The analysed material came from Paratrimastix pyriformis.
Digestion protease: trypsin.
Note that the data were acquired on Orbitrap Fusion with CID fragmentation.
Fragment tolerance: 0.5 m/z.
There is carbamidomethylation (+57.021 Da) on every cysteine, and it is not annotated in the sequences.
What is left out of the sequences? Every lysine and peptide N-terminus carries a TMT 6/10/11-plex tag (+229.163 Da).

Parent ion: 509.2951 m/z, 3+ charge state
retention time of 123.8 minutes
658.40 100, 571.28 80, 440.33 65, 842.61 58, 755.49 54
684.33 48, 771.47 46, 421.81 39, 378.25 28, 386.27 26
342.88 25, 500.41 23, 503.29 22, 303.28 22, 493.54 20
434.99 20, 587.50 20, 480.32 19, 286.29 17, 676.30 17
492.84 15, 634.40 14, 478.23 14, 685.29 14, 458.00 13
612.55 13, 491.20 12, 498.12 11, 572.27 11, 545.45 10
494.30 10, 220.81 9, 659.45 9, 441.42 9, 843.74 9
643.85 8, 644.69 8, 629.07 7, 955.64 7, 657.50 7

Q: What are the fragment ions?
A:
303.28 → y2
440.33 → y3
220.81 → y3 2+
571.28 → y4
684.33 → y5
342.88 → y5 2+
755.49 → y6
378.25 → y6 2+
434.99 → y7 2+
491.20 → y8 2+
545.45 → b3
658.40 → b4
771.47 → b5
386.27 → b5 2+
842.61 → b6
421.81 → b6 2+
955.64 → b7
478.23 → b7 2+
612.55 → b9 2+
676.30 → b10 2+
286.29 → y4 2+ or y2-NH3
441.42 → y3 13C
572.27 → y4 13C
659.45 → b4 13C
685.29 → y5 13C
843.74 → b6 13C

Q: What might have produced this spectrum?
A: LDSLIAIMHQR (99%)